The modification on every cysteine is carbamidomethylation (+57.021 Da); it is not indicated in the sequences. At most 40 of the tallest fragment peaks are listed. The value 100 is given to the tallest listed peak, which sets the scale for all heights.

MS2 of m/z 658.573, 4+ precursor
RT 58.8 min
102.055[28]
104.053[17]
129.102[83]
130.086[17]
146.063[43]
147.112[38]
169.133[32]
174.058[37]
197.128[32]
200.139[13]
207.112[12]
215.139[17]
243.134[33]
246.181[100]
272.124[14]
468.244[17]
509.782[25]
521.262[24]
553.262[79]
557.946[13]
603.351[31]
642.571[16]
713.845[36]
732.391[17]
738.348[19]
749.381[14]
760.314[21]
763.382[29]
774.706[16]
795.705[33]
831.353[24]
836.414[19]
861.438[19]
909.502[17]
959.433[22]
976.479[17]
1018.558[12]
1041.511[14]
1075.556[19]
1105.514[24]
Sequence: (carb)-MEDDKVAKPVVGDVPM(ox)EEGGKDVK (prob. 35%)
Fragment ions: 102.055 -> Imm-E, 104.053 -> Imm-M, 129.102 -> y1-H2O+, 130.086 -> y1-NH3+, 147.112 -> y1+, 246.181 -> y2+, 272.124 -> internal-VGD, 468.244 -> internal-PVVGD, 521.262 -> y10-CH4SO++, 553.262 -> y10++, 557.946 -> y16+++, 603.351 -> y6+, 642.571 -> p-CH4SO++++, 732.391 -> y7+, 738.348 -> y14++, 836.414 -> y16++, 861.438 -> y8+, 1105.514 -> y10+

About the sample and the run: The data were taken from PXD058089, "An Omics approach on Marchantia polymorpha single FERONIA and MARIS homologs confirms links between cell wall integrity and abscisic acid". Organism(s): Marchantia polymorpha. Experimental condition: run type: fraction series; material: thallus with rhizoids; pooled conditions: Tak-1, Tak-2, Mpfer-1, Mpmri-1; extract: strong cation exchange fractionation; fraction: SCX fraction 5. The proteins underwent trypsin digestion. Precursors were fragmented using HCD; instrument: Q Exactive Plus.